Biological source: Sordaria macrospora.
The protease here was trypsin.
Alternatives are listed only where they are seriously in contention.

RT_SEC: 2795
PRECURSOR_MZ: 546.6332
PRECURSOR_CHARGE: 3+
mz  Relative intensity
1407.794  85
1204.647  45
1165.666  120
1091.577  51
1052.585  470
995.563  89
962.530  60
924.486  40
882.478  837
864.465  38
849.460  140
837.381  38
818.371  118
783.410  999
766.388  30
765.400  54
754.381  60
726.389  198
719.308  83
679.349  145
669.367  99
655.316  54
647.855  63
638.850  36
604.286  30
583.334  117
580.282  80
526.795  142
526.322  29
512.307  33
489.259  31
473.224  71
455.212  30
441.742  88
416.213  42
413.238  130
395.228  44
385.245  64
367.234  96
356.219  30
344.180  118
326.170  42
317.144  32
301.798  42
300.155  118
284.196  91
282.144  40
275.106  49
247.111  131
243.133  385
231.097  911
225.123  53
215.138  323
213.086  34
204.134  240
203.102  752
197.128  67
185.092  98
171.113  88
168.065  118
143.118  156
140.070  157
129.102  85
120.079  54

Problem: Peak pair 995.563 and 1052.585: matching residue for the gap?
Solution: Observed difference: 57.022. Matching residue: glycine (G). Residue mass: 57.021.

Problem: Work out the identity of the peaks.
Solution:
204.134 → y2 +GK
416.213 → y4 +PD
669.367 → y6 +PR
726.389 → y7 +G
783.410 → y8 +G
882.478 → y9 +V
441.742 → y9^2
995.563 → y10 +I
1052.585 → y11 +G
526.795 → y11^2
1165.666 → y12 +I
583.334 → y12^2
647.855 → y13^2 +E
1407.794 → y14 +I
231.097 → b2 +TE
344.180 → b3 +I
473.224 → b4 +E
129.102 → y1-H2O
765.400 → y8-H2O
766.388 → y8-NH3
864.465 → y9-H2O
638.850 → y13-H2O^2
213.086 → b2-H2O
326.170 → b3-H2O
455.212 → b4-H2O
203.102 → a2
143.118 → internal-IG-CO
171.113 → internal-IG
215.138 → internal-EI-CO
225.123 → internal-EI-H2O
243.133 → internal-EI
282.144 → internal-EIG-H2O
284.196 → internal-IGI
300.155 → internal-EIG
356.219 → internal-IEI
413.238 → internal-IEIG

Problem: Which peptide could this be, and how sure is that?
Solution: TEIEIGIVGGPRPDGK (0.99)